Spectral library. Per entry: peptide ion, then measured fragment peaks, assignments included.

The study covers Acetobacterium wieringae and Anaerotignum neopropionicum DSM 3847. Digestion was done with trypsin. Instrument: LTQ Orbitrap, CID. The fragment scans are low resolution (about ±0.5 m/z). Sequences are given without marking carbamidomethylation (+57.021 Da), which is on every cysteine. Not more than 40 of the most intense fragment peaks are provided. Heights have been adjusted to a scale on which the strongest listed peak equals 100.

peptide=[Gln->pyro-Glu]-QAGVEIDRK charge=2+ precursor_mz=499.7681
174.9, 13.8
225.1, 13.3
293.0, 6.2
303.2, 100.0 <y2>
311.2, 42.0
321.8, 9.8
338.9, 41.6 <b4>
399.9, 9.9 <y7-H2O^2+>
409.0, 5.7 <y7^2+>
418.2, 31.2 <y3>
439.6, 11.6
441.6, 10.1
464.5, 5.3
466.9, 5.7
468.3, 20.3 <b5>
469.2, 5.9 <b5 iso1>
475.5, 46.4
487.4, 15.6
490.6, 8.6 <parent-H2O^2+>
513.5, 15.6
514.5, 5.8
531.4, 52.7 <y4>
563.6, 5.7
581.0, 7.5
601.3, 8.1
607.3, 8.0
608.2, 11.4
622.4, 6.8
642.2, 7.0 <y5-H2O>
642.9, 5.7
652.6, 8.9
660.5, 73.1 <y5>
661.5, 5.8 <y5 iso1>
664.4, 22.8
712.4, 5.4
713.1, 11.6
753.7, 5.6
781.3, 12.8
852.4, 19.8 <b8>
870.6, 27.8 <y8-NH3>
ID confidence: 99%

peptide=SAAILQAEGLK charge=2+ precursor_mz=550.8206
184.9, 4.9
230.1, 13.5 <b3>
298.1, 2.9
315.1, 11.3
317.3, 13.3 <y3>
343.2, 20.5 <b4>
428.3, 4.5
436.3, 1.9
437.1, 3.1
438.3, 4.9 <b5-H2O>
446.2, 10.2 <y4>
456.1, 17.3 <b5>
462.9, 1.6
471.7, 13.6 <y9^2+>
483.3, 2.7
517.4, 20.8 <y5>
538.3, 3.0
541.8, 9.2 <parent-H2O^2+>
584.4, 5.0 <b6>
627.4, 2.2
628.2, 2.6 <y6-NH3>
644.8, 1.5
645.4, 41.5 <y6>
650.9, 8.2
651.8, 2.5
655.2, 5.9 <b7>
723.4, 1.9
724.6, 20.9
725.7, 3.3
740.6, 2.4 <y7-H2O>
758.5, 100.0 <y7>
784.3, 16.2 <b8>
796.6, 1.6
841.5, 2.1 <b9>
871.0, 2.5
871.6, 13.2 <y8>
887.6, 2.4
936.5, 4.8 <b10-H2O>
942.5, 19.5 <y9>
954.3, 31.1 <b10>
ID confidence: 99%